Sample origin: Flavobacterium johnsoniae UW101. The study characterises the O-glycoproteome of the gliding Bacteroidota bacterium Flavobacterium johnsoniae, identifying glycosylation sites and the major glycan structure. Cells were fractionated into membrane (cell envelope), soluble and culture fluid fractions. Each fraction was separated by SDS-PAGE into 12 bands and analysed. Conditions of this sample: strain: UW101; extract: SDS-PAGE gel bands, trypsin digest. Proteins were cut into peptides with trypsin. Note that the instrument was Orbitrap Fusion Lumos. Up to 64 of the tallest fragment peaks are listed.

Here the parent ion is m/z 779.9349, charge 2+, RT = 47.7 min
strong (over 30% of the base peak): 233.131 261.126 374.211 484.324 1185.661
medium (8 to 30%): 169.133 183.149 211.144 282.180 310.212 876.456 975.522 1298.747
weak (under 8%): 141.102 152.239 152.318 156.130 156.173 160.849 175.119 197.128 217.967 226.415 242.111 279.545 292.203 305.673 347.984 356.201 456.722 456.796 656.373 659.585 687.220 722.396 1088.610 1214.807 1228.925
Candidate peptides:
1. M(ox)ILPIVGYGDPVLR	99%
Formula: C72H119N17O19S; Calculated mass: 1557.8589 Da; Precursor mass error: -2.3 ppm; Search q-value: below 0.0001; Taxon: Flavobacterium johnsoniae; Precursor neutral mass: 1557.855 Da
Fragment assignments: 175.119 y1, 183.149 LP-28 internal, 197.128 b2-64, 211.144 LP internal, 233.131 a2, 261.126 b2, 310.212 b3-64, 356.201 b3-18, 374.211 b3, 484.324 y4, 656.373 y6, 876.456 y8, 975.522 y9, 1088.610 y10, 1185.661 y11, 1298.747 y12